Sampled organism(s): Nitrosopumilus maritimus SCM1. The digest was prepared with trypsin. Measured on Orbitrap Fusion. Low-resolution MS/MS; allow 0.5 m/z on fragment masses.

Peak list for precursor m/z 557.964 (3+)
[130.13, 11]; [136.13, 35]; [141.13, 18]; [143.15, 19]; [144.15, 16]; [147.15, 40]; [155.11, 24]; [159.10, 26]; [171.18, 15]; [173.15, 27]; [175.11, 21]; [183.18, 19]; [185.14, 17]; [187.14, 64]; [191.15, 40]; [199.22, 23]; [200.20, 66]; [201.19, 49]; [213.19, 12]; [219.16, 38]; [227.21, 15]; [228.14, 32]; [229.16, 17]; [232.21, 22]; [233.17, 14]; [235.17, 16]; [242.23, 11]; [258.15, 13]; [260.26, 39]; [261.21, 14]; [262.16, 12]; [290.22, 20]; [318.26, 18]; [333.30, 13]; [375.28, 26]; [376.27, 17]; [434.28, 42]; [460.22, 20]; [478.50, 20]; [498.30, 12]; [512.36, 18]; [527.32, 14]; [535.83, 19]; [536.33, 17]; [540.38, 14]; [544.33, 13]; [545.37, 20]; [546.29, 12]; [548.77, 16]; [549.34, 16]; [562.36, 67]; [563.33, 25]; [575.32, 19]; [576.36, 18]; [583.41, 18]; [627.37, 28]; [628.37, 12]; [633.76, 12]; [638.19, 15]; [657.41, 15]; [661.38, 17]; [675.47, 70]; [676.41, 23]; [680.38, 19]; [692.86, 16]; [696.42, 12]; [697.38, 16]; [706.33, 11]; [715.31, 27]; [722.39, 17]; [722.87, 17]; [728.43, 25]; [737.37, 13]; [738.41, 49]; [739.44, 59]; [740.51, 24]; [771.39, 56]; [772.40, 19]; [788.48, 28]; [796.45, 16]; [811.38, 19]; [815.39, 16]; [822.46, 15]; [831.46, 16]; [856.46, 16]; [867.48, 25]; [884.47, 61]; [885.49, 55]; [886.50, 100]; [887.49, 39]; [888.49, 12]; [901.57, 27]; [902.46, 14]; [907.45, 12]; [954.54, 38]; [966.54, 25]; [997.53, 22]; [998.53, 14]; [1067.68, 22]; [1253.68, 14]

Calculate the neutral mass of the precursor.
A neutral mass of 1670.870 Da follows from (m/z − 1.00728) × 3.

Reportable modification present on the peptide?
Yes, list carbamidomethylation on C7.

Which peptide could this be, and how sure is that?
IPGVDEC[Carbamidomethyl]IIIQTASR, probability 99%

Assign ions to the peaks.
675.47 (y6+) | 562.36 (y5+) | 884.47 (b8+) | 771.39 (b7+) | 434.28 (y4+) | 788.48 (y7+) | 901.57 (y8+) | 563.33 (y5+ iso1) | 676.41 (y6+ iso1) | 997.53 (b9+) | 175.11 (y1+) | 183.18 (a2+) | 772.40 (b7+ iso1) | 657.41 (y6-H2O+) | 998.53 (b9+ iso1) | 902.46 (y8+ iso1) | 544.33 (y5-H2O+) | 333.30 (y3+) | 262.16 (y2+)